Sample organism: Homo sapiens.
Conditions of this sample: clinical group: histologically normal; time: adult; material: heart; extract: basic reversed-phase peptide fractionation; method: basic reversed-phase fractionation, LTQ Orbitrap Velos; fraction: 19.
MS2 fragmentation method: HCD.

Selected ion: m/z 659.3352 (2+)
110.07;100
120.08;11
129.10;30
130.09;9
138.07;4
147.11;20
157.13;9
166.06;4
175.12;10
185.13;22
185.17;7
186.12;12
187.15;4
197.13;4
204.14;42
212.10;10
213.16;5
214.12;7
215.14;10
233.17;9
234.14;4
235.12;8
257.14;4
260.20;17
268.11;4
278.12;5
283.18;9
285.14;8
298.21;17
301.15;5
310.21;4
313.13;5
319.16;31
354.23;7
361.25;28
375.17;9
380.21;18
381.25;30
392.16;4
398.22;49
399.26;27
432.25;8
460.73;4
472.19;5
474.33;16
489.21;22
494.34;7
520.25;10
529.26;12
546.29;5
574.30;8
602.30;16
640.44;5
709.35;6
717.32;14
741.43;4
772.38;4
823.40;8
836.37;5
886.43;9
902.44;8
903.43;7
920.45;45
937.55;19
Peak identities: 147.11 is y1+ +K, 204.14 is y2+ +G, 319.16 is y3+ +N(+0.98), 432.25 is y4+ +I, 546.29 is y5+ +N, 709.35 is y6+ +Y, 823.40 is y7+ +N, 920.45 is y8+ +P, 460.73 is y8++, 529.26 is y9++ +H, 398.22 is b3+ +LFH, 772.38 is b6+ +PNY, 886.43 is b7+ +N, 129.10 is y1-H2O+, 130.09 is y1-NH3+, 186.12 is y2-H2O+, 301.15 is y3-H2O+, 903.43 is y8-NH3+, 380.21 is b3-H2O+, 233.17 is a2+, 212.10 is int. PN, 235.12 is int. HP, 257.14 is int. FH-CO, 278.12 is int. NY, 285.14 is int. FH, 375.17 is int. PNY, 392.16 is int. NYN, 489.21 is int. PNYN, 602.30 is int. PNYNI, 717.32 is int. PNYNIN(+0.98), 110.07 is immonium H, 120.08 is immonium F
Ranking:
* LFHPNYNIN(+0.98)GK, very high, 99%
PTMs: deamidation on N9
Calculated mass: 1316.6513 Da
Precursor error: +3.4 ppm
Explained intensity: 63%
Taxon: Homo sapiens
Neutral mass: 1316.656 Da